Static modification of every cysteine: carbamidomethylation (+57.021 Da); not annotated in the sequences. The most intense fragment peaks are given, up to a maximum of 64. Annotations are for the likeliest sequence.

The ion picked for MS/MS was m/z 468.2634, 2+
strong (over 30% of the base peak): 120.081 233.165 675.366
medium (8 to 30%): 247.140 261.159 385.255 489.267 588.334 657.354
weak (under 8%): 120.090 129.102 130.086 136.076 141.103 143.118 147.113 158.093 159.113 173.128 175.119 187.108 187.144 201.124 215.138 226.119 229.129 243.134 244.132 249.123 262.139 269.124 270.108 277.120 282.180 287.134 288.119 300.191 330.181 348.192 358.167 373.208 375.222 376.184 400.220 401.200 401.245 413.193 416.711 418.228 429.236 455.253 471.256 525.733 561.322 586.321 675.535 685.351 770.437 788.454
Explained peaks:
120.08	imm. F
675.37	b6
233.17	a2
261.16	b2
657.35	b6-H2O
788.45	y7
770.44	y7-H2O
129.10	y1-H2O
201.12	int SL
173.13	int SL-CO
244.13	y2-NH3
147.11	y1
130.09	y1-NH3
Ranked matches:
* FIVDSLNK - low
* FLVDSINK - low
I/L variants: identical fragment masses.

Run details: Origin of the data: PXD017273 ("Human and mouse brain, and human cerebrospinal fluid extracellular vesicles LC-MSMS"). Organisms in this study: Homo sapiens and Mus musculus. The sample: material: cerebrospinal fluid extracellular vesicles; extract: phosphatidylserine affinity capture (MagCapture), in-gel digestion. Enzymatic digestion was performed using trypsin. Spectra were acquired by HCD fragmentation; the instrument was Q Exactive HF.